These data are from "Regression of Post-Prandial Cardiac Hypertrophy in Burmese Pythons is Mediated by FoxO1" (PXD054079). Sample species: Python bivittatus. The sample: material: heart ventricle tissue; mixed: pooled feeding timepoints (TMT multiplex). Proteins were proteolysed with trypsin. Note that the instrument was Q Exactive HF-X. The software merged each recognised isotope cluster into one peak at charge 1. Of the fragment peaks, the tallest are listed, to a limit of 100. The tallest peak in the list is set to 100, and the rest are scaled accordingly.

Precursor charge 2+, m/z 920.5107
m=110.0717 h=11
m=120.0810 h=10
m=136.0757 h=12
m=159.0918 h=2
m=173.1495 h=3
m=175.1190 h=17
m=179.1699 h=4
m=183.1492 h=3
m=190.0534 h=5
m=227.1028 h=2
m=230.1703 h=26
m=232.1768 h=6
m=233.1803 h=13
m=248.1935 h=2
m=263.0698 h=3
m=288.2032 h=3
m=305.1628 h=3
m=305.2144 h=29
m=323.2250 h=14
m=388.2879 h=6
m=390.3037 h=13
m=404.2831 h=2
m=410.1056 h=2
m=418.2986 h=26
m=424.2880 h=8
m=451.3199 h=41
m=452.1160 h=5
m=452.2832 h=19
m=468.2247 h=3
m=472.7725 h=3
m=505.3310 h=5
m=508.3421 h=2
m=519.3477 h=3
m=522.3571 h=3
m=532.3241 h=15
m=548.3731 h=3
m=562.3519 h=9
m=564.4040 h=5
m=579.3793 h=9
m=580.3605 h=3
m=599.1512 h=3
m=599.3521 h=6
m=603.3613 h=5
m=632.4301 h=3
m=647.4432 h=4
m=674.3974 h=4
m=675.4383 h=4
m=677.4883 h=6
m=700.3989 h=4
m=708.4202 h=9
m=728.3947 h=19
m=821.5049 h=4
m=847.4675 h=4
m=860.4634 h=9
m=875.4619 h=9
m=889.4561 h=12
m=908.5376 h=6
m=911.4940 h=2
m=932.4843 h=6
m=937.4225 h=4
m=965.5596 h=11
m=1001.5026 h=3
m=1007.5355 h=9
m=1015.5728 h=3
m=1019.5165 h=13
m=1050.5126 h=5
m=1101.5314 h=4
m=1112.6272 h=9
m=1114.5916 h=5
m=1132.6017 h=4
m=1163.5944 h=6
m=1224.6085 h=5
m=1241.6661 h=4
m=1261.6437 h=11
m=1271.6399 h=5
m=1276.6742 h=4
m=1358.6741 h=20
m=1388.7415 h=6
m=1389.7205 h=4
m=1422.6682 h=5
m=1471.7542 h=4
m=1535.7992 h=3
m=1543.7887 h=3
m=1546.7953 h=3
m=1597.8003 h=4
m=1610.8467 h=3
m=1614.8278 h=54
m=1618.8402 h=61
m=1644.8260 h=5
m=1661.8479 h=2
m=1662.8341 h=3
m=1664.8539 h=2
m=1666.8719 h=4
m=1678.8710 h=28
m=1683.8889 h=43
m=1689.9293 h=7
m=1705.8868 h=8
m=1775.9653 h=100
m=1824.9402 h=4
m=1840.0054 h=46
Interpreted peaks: [(120.0810, "imm. F"), (305.2144, "cleaved tag"), (424.2880, "a1"), (451.3199, "y1"), (452.2832, "b1"), (562.3519, "y2-NH3"), (579.3793, "y2"), (599.3521, "b2"), (700.3989, "a3"), (708.4202, "y3"), (728.3947, "b3"), (821.5049, "y4"), (847.4675, "a4"), (875.4619, "b4"), (908.5376, "y5"), (932.4843, "b5"), (965.5596, "y6"), (1001.5026, "b6-H2O"), (1019.5165, "b6"), (1112.6272, "y7"), (1114.5916, "b7-H2O"), (1132.6017, "b7"), (1241.6661, "y8"), (1261.6437, "b8"), (1388.7415, "y9"), (1840.0054, "p")]
Ranking:
1. [+304.2071]-FFEFGSLEQK[+304.2071] [0.99]
Calculated mass: 1839.0064 Da
Error: +0.3 ppm
Protein match: Pumilio homolog 1 (PUM1, A0A9F2WDU8)
Protein's organism: Python bivittatus